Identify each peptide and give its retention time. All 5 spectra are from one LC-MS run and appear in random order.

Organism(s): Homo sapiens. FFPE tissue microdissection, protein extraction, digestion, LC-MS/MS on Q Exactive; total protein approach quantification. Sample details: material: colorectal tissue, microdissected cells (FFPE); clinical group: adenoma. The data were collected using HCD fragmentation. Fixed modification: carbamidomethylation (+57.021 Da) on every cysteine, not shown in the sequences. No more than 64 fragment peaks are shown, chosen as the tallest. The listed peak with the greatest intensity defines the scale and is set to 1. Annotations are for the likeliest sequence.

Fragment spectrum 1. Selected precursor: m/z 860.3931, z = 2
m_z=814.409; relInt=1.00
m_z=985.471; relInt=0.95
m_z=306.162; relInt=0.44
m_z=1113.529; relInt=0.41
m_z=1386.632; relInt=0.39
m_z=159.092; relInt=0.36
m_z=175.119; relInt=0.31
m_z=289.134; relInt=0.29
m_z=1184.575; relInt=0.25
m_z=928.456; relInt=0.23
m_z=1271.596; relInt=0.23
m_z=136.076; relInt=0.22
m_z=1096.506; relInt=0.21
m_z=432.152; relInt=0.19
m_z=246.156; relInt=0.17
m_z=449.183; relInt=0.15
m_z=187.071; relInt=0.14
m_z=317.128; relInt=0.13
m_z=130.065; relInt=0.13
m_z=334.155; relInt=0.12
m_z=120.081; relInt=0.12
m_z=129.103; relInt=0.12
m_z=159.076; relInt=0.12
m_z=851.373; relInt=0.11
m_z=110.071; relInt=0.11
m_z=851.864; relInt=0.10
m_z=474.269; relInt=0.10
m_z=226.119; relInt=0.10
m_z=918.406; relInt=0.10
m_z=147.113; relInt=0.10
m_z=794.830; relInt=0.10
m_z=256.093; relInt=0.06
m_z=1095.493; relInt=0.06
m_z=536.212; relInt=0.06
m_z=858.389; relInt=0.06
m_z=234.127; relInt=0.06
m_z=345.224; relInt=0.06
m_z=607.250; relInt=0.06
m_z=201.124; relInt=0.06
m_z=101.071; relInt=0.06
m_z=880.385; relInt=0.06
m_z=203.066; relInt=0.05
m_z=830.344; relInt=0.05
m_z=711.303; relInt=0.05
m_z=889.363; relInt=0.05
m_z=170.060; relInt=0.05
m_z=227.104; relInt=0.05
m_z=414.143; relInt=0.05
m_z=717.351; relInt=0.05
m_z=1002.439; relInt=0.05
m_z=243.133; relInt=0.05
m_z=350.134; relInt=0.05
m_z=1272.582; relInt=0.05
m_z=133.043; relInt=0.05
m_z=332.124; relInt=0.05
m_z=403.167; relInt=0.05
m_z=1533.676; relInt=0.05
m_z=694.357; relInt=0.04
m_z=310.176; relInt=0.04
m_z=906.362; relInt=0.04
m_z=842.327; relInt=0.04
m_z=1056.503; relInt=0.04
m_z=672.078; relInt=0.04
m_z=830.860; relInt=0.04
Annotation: Imm-Q (101.071), Imm-F (120.081), internal-SA (159.076), Imm-W (159.092), y1 (175.119), internal-DS (203.066), y2 (246.156), a2 (306.162), internal-FDS-H2O (332.124), b2 (334.155), y3 (345.224), internal-FDS (350.134), b3 (449.183), y4 (474.269), b4 (536.212), b5 (607.250), y6 (717.351), y7 (814.409), parent-H2O 2+ (851.373), parent-NH3 2+ (851.864), b8 (906.362), y8 (928.456), y9 (985.471), y10-NH3 (1096.506), y10 (1113.529), y11 (1184.575), y12 (1271.596), y13 (1386.632), y14 (1533.676)
Matches:
#1 WFDSAQGNPNEEVAR (confidence 99%)
Retention time: 97.3 min

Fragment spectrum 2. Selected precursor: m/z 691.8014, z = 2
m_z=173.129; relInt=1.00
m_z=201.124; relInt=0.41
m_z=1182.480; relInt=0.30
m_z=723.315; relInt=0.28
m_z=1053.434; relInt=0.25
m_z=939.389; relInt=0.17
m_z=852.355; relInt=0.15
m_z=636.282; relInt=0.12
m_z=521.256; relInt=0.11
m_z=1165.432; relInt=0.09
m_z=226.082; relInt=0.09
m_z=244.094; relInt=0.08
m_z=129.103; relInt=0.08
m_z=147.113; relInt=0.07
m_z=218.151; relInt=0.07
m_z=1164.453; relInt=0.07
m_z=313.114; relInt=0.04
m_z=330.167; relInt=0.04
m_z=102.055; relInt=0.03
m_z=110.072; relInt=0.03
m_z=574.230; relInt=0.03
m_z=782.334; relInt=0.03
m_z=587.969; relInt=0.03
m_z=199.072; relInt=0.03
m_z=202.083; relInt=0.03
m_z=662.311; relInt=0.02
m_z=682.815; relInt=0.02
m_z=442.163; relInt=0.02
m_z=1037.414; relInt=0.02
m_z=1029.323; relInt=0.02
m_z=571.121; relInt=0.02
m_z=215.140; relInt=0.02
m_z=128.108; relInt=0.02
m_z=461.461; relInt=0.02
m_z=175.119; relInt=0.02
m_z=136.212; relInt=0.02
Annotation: Imm-E (102.055), y1-H2O (129.103), y1 (147.113), a2 (173.129), b2 (201.124), internal-NS (202.083), y2 (218.151), internal-EN-H2O (226.082), internal-EN (244.094), b3 (330.167), y5 (521.256), y6 (636.282), y7 (723.315), y8 (852.355), y9 (939.389), y10 (1053.434), y11-H2O (1164.453), y11 (1182.480)
Matches:
#1 SIENSESDSSEAK (confidence 99%)
Retention time: 29.2 min

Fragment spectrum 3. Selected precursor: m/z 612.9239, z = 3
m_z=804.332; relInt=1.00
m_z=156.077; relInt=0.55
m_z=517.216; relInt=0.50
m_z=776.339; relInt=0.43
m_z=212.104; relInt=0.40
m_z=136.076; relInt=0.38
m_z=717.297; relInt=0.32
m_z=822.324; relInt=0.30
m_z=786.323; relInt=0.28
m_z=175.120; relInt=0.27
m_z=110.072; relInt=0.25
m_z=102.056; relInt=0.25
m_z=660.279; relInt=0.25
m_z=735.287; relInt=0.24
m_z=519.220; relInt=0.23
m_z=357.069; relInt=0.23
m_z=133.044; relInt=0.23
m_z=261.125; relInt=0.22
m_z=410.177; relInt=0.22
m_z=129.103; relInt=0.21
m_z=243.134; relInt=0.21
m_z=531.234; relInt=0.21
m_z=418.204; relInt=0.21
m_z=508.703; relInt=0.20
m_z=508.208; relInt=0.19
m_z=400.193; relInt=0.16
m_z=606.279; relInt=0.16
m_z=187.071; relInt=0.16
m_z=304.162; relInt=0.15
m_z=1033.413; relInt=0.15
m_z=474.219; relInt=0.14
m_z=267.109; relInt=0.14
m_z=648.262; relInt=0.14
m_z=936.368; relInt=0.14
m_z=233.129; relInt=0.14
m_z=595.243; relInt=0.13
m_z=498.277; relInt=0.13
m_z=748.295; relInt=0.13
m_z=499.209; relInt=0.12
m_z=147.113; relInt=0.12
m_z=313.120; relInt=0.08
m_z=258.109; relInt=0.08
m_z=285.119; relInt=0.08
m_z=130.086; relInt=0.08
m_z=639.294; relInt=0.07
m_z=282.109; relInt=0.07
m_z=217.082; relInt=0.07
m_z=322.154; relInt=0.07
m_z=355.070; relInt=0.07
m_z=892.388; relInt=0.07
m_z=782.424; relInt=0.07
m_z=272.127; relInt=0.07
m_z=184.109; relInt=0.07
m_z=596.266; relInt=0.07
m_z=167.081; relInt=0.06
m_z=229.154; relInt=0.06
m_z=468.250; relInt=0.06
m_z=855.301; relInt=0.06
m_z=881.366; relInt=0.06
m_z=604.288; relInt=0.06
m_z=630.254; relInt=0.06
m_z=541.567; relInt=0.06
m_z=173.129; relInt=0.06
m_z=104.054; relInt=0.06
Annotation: Imm-E (102.056), Imm-M (104.054), Imm-H (110.072), y1 (156.077), internal-PN-CO (184.109), internal-EG (187.071), internal-PN (212.104), internal-SE (217.082), y2-H2O (267.109), y2 (285.119), b3 (400.193), b9-H2O 2+ (499.209), b9 2+ (508.208), y9-NH3 2+ (508.703), y9 2+ (517.216), y4 (519.220), b4 (531.234), b11 2+ (595.243), y5-H2O (630.254), y5 (648.262), b5 (660.279), b6 (717.297), y6 (735.287), a7 (776.339), b7-H2O (786.323), b7 (804.332), y7 (822.324), y8 (936.368), y9 (1033.413)
Matches:
#1 RDQMEGSPNSSESFEH (confidence 99%)
Retention time: 56.3 min

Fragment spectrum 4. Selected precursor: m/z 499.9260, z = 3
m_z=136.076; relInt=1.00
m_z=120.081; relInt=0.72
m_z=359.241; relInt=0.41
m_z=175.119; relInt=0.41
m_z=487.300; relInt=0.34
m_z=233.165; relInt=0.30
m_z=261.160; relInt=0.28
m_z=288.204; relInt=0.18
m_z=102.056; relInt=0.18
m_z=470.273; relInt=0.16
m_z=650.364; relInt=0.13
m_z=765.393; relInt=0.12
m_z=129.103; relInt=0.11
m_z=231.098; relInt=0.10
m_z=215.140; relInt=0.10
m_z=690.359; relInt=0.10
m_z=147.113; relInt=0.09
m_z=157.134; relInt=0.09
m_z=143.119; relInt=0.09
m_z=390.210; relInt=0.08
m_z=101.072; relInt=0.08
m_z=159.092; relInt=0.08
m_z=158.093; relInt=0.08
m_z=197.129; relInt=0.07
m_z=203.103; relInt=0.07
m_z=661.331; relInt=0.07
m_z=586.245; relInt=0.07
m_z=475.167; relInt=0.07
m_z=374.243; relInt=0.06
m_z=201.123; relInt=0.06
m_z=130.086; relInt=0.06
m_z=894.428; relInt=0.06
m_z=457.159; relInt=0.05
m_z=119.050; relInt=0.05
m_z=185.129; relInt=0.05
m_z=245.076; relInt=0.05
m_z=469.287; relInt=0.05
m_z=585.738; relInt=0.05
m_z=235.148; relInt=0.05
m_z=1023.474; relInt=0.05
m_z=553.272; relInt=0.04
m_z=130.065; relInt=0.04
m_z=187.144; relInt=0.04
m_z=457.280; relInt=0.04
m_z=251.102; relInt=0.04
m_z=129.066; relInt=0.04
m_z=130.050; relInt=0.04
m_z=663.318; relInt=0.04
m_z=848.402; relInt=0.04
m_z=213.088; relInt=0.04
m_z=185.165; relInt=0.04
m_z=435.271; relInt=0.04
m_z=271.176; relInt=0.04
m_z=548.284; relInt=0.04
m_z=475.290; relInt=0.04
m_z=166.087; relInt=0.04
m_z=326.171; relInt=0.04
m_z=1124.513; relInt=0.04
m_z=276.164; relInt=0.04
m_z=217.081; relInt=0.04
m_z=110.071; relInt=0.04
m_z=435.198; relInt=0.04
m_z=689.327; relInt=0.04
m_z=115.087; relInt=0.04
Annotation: Imm-Q (101.072), Imm-E (102.056), Imm-F (120.081), Imm-Y (136.076), internal-AL-CO (157.134), y1-NH3 (158.093), y1 (175.119), internal-AL (185.129), internal-IT-CO (187.144), internal-IT-H2O (197.129), internal-TE-CO (203.103), internal-TE-H2O (213.088), internal-IT (215.140), internal-ED-CO (217.081), internal-TE (231.098), a2 (233.165), internal-ED (245.076), b2 (261.160), y2-NH3 (271.176), y2 (288.204), y3 (359.241), b3 (374.243), b4-H2O (457.280), y4-H2O (469.287), y4-NH3 (470.273), internal-TEED (475.167), b4 (475.290), y4 (487.300), y5 (650.364), y6 (765.393), b7 (848.402), y7 (894.428), y8 (1023.474), y9 (1124.513)
Matches:
#1 LFITEEDYQALR (confidence 99%)
Retention time: 142.3 min

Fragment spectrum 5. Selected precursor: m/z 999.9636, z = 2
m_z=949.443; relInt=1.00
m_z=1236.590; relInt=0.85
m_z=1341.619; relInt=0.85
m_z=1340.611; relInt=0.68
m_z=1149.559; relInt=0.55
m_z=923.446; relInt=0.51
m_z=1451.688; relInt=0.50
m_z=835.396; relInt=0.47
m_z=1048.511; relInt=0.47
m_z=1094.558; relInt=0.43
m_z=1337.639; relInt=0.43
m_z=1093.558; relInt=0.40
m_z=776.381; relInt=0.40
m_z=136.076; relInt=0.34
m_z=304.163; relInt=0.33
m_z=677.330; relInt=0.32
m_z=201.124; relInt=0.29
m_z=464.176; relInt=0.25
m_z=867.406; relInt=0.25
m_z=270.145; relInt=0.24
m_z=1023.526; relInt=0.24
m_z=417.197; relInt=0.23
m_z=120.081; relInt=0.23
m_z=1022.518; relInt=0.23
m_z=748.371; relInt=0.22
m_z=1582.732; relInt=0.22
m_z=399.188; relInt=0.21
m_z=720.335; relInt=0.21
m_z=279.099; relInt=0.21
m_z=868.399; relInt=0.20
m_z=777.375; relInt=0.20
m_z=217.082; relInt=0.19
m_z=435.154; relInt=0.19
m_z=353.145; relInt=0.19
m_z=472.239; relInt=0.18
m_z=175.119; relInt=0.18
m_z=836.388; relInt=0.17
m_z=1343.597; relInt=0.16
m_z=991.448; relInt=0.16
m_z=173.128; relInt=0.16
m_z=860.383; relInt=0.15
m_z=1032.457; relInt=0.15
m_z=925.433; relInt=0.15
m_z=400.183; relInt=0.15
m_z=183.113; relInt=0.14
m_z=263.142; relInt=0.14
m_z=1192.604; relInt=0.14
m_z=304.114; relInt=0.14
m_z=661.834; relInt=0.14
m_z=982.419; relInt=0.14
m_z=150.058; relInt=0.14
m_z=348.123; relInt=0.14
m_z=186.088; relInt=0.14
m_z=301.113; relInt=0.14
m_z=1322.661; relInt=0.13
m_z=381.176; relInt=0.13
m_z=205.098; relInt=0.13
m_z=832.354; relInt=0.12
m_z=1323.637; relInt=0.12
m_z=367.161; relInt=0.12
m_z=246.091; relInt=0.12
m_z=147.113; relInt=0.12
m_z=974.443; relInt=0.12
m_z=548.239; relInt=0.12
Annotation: y1 (150.058), a2 (173.128), b2-H2O (183.113), b2 (201.124), internal-SE (217.082), internal-MN (246.091), y2 (263.142), b3-H2O (270.145), internal-SSE (304.114), internal-SEM (348.123), b4-H2O (399.188), b4 (417.197), internal-SSEM (435.154), b5 (548.239), y5 (677.330), y6 (748.371), b8-H2O (832.354), y7 (835.396), b16-NH3 2+ (860.383), b17 2+ (925.433), y8 (949.443), parent-NH3 2+ (991.448), y9 (1048.511), y10 (1149.559), y11 (1236.590), y12 (1337.639), y13 (1451.688), y14 (1582.732)
Matches:
#1 LSSEMNTSTVNSAREELM (confidence 99%)
Retention time: 122.2 min